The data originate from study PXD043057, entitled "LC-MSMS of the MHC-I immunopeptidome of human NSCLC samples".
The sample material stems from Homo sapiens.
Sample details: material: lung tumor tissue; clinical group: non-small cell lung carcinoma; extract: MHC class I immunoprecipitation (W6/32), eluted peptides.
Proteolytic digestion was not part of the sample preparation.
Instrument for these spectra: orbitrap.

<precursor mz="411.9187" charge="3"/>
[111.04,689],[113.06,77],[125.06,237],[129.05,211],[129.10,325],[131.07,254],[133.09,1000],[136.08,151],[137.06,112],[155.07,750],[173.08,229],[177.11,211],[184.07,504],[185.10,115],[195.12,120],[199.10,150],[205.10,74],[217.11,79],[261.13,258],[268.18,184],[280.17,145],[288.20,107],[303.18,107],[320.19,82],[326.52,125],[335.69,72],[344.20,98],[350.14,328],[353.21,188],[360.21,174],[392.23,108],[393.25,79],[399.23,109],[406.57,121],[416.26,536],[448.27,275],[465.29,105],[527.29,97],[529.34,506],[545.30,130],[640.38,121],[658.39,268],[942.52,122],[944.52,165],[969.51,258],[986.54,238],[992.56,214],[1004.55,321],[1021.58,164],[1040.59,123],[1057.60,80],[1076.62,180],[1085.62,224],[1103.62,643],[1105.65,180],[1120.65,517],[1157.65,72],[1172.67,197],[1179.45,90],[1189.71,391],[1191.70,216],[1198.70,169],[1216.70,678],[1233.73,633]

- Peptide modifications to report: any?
  The answer is no.

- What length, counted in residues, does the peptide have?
  A total of 9 residues.

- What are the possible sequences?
  KRYKELQRL
Chance of being right: 0.99

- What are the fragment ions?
  288.20 y2 | 416.26 y3 | 529.34 y4 | 658.39 y5 | 1105.65 y8 | 448.27 b3 | 353.21 b5(2+) | 399.23 y3-17 | 640.38 y5-18 | 268.18 b2-17 | 280.17 b4-17(2+) | 344.20 b5-18(2+) | 1085.62 b8-17 | 136.08 immonium Y

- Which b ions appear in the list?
  b3 and b5.

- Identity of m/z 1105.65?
  That peak, m/z 1105.65, is y8: the last 8 residues (RYKELQRL), charge 1+.

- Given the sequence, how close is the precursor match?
  Calc. m/z 411.9191, error -0.9 ppm.

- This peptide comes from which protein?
  Asporin (ASPN, Q9BXN1), residues 262 to 270.